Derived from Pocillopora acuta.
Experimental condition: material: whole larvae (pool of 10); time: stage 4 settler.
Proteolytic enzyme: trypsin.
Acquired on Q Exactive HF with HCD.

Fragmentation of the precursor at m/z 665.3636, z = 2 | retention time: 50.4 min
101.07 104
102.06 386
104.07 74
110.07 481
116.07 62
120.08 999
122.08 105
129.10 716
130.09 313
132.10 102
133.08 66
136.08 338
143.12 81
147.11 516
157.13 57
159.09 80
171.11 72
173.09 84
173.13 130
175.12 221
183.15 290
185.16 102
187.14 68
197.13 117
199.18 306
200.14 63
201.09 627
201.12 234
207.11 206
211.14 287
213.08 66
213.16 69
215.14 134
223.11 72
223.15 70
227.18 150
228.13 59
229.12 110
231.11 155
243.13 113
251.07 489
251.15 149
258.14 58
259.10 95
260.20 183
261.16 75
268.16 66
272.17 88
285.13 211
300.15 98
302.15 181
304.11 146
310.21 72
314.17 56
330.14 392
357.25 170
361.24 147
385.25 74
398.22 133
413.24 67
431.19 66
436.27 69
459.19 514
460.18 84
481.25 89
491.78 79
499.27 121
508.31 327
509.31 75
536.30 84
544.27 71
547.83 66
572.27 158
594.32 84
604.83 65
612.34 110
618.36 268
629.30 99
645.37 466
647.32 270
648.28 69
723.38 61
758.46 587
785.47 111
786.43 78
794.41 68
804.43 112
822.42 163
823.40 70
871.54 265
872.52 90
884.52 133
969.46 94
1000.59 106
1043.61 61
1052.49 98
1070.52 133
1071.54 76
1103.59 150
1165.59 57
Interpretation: (pyro)-QFAEILHFTLK
Match confidence: 99%
Modifications: cyclisation to pyroglutamate on the N-terminus
Calculated mass: 1328.7129 Da
Backbone bonds with an ion: 9 of 10
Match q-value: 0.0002
Precursor neutral mass: 1328.713 Da
Order not fixed by the main ion series: Q1-F2
Annotated peaks: 147.11 [y1 +K]; 260.20 [y2 +L]; 361.24 [y3 +T]; 508.31 [y4 +F]; 645.37 [y5 +H]; 758.46 [y6 +L]; 871.54 [y7 +I]; 436.27 [y7++]; 1000.59 [y8 +E]; 536.30 [y9++ +A]; 259.10 [b2 +(pyro)-QF]; 330.14 [b3 +A]; 459.19 [b4 +E]; 572.27 [b5 +I]; 822.42 [b7 +LH]; 1070.52 [b9 +FT]; 129.10 [y1-H2O]; 130.09 [y1-NH3]; 491.78 [y8-H2O++]; 1165.59 [b10-H2O]; 231.11 [a2]; 302.15 [a3]; 314.17 [internal-AEI]; 398.22 [internal-LHF]; 499.27 [internal-LHFT]; 101.07 [Imm-Q]; 102.06 [Imm-E]; 110.07 [Imm-H]; 120.08 [Imm-F]